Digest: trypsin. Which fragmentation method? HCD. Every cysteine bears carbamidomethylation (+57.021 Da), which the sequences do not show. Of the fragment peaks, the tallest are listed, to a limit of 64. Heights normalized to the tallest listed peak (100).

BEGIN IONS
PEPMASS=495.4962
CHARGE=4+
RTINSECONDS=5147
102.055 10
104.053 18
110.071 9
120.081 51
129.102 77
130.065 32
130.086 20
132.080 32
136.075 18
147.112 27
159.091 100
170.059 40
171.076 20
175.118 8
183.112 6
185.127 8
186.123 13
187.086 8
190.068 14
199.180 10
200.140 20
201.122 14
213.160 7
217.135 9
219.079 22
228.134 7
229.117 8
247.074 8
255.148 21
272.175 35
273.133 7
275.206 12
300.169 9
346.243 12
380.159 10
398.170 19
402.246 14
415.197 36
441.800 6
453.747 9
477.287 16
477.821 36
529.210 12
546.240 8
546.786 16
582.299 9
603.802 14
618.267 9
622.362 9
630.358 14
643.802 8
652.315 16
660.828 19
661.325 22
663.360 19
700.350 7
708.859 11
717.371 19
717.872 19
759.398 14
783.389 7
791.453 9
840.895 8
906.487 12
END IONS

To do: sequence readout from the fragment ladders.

The precursor, m/z 495.4962 with charge state 4+, has neutral mass 1977.956 Da.

Starting from water plus a proton (19.018), the y series reads from the C-terminus:
y1 147.112: +128.094 = K
y2 275.206: +128.094 = K
y3 346.243: +71.037 = A
y4 477.287: +131.044 = M
y5 663.360: +186.073 = W
y6 791.453: +128.093 = K
y7 906.487: +115.034 = D
Step from the last y ion to MH+: 1072.48 = residues not identified by this step

b fragments, read from the N-terminus, starting with one proton (1.007):
b2 300.169: +299.162 = tentatively L/I + W, order unknown
b3 415.197: +115.028 = D
b4 546.240: +131.043 = M

Between the cleavages of b 546.240 and y 906.487, by the precursor mass: 527.24 = residues not identified by this step

The steps fix (299.162 Da)DM(527.24 Da)DKWMAKK, where a mass stands for residues that they leave open.

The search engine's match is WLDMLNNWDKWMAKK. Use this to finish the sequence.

299.162 Da is WL, whose residues add up to 299.163.
527.24 Da is LNNW, whose residues add up to 527.249.
Its calculated mass is 1977.959 Da, and the precursor gives 1977.956.

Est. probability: 0.99
Identified fragments: 147.11 (y1 +K); 275.21 (y2 +K); 346.24 (y3 +A); 477.29 (y4 +M); 663.36 (y5 +W); 791.45 (y6 +K); 906.49 (y7 +D); 453.75 (y7(2+)); 546.79 (y8(2+) +W); 603.80 (y9(2+) +N); 660.83 (y10(2+) +N); 717.37 (y11(2+) +L); 300.17 (b2 +WL); 415.20 (b3 +D); 546.24 (b4 +M); 129.10 (y1-H2O); 130.09 (y1-NH3); 652.32 (y10-NH3(2+)); 708.86 (y11-NH3(2+)); 272.18 (a2); 104.05 (immonium M); 159.09 (immonium W); 661.33 (y10(2+) iso1); 717.87 (y11(2+) iso1)